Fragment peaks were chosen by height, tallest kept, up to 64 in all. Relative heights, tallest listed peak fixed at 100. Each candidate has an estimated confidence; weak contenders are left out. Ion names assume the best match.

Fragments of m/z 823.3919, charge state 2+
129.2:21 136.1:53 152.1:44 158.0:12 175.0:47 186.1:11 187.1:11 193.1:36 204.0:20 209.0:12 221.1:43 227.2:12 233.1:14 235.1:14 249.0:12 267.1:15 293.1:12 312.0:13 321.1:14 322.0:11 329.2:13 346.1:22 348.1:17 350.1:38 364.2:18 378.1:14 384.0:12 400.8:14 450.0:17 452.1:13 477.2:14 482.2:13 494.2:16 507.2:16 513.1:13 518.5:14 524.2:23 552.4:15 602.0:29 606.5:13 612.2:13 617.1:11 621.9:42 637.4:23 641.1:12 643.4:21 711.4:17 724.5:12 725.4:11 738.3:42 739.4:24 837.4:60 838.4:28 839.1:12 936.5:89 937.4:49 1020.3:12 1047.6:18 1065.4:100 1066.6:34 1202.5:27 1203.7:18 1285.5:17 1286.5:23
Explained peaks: 136.1: Imm-Y, 158.0: y1-NH3, 175.0: y1, 235.1: a2, 321.1: y2-NH3, 346.1: b3-H3PO4, 524.2: y3, 602.0: y9^2, 612.2: b5-H3PO4, 637.4: y4, 643.4: y10-H3PO4^2, 711.4: b6-H3PO4, 738.3: y5, 739.4: y5+i, 837.4: y6, 838.4: y6+i, 936.5: y7, 937.4: y7+i, 1065.4: y8, 1066.6: y8+i, 1202.5: y9, 1203.7: y9+i, 1285.5: y10-H3PO4
Proposed sequence: VYT[+79.9663]HEVVTLWYR
Reliability: 0.99
Close rivals: none in contention
Modified residues: phosphorylation on T3; Elemental formula: C75H109N18O22P; Calculated mass: 1644.7701 Da; Bond coverage: 8 of 11; Source protein: Cyclin-dependent kinase 1 (Cdk1, P11440)

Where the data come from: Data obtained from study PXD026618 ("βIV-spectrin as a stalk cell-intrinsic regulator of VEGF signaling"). Species: Mus musculus. The study asks how the cytoskeletal protein betaIV-spectrin regulates sprouting angiogenesis and VEGF receptor 2 signaling. Proteomes and phosphoproteomes of control and betaIV-spectrin knockdown (shRNA) mouse embryonic endothelial cells were compared by label-free LC-MS/MS. Conditions of this sample: material: endothelial cells; extract: phosphopeptide enrichment, Fe-NTA. Instrument used: Orbitrap Fusion Lumos. The fragment scans are low resolution (about ±0.5 m/z).